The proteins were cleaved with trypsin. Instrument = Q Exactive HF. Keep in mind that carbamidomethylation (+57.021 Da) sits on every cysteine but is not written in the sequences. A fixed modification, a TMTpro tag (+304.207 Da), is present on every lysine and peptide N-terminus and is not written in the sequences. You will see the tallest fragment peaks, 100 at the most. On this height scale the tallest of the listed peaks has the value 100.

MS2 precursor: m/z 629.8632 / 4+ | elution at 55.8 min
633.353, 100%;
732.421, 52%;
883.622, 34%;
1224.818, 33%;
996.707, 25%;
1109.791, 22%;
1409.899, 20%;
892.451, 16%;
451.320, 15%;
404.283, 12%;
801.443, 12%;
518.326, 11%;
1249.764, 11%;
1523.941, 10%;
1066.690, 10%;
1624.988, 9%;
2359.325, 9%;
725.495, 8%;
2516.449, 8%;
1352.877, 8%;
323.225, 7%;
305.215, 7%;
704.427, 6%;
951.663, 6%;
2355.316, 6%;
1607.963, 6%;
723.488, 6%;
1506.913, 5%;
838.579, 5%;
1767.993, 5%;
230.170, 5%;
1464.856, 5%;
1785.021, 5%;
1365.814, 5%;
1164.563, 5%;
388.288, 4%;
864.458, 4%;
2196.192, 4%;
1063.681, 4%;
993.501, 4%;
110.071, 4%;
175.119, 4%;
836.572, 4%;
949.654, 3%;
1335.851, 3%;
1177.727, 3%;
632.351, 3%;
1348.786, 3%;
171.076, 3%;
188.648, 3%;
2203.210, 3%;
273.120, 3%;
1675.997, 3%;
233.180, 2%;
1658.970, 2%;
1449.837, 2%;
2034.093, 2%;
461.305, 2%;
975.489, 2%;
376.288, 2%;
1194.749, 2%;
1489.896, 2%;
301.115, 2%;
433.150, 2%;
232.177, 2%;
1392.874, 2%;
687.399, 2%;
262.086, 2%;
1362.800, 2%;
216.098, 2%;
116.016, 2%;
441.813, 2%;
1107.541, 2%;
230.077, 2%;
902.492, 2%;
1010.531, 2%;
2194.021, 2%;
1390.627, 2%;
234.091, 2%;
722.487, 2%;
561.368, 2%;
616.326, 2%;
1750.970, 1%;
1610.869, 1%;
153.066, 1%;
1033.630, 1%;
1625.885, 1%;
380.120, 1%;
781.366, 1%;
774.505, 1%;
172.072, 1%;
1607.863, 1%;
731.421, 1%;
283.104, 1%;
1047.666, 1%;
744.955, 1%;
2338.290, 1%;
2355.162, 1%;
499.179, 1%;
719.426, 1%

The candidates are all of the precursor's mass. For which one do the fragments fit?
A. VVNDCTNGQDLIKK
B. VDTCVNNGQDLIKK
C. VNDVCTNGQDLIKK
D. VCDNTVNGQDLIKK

Answer: C (VNDVCTNGQDLIKK). Per candidate, the matched b and y ions number 16 for A, 12 for B, 18 for C and 12 for D.

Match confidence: 99%
What each peak is: b(3) 633.35, b(4) 732.42, y(2) 883.62, y(5) 1224.82, y(3) 996.71, y(4) 1109.79, y(7) 1409.90, b(5) 892.45, y(1) 451.32, b(1) 404.28, b(2) 518.33, y(8) 1523.94, y(9) 1624.99, precursor 2516.45, y(6) 1352.88, tag ion 305.22, a(4) 704.43, y(9)-NH3 1607.96, y(8)-NH3 1506.91, y(10)-NH3 1767.99, y(10) 1785.02, b(8) 1164.56, a(5) 864.46, b(6) 993.50, y(6)-NH3 1335.85, int TNG 273.12, b(6)-H2O 975.49, a(1) 376.29, int GQD 301.12, int CTNG 433.15, y(7)-NH3 1392.87, int CT 262.09, int TN 216.10, b(7) 1107.54, int ND 230.08, b(10)-NH3 1390.63, int CT-CO 234.09, b(3)-NH3 616.33, int DLIK 774.51, int NG 172.07